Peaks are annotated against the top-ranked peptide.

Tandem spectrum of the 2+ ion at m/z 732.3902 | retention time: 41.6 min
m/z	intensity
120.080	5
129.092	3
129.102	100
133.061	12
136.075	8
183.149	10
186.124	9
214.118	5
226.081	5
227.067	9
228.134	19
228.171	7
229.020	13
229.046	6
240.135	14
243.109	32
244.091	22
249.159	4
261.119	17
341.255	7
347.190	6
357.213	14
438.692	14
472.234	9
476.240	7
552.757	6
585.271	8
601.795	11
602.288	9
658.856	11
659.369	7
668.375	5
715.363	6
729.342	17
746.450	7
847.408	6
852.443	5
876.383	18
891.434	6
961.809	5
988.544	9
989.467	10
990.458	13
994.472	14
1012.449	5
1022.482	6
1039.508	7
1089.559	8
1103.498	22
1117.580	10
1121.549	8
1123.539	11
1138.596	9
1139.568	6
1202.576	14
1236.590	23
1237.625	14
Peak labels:
1236.59 y10
994.47 y8
1123.54 y9
658.86 b11++
1117.58 b9
988.54 b8
136.08 imm. Y
746.45 b6
476.24 y4
341.26 b3
228.17 b2
347.19 y3
Proposed sequence: KVLEYLNQEKAE 99%
Modifications: none
Elemental formula: C65H106N16O22
Monoisotopic mass: 1462.7668 Da
Bonds covered: 7 of 11
Source protein: Secretogranin-2 (SCG2, P13521)
Stretches of unproven order: K1-V2, Y5-L6, N7-Q8, K10-A11
Likely co-fragmented peptide: KEVDEQM[Oxidation]LNVQN (2+), giving y1 133.06, y2 261.12, b3 357.21, b6 729.34, b9 1103.50, b10 1202.58

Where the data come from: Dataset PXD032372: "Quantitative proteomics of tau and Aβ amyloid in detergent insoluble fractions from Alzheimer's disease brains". Sample origin: Homo sapiens. The sample: material: frontal cortex; clinical group: Alzheimer's disease. Proteolysis: Lys-N. Instrument: Orbitrap Eclipse; fragmentation: HCD.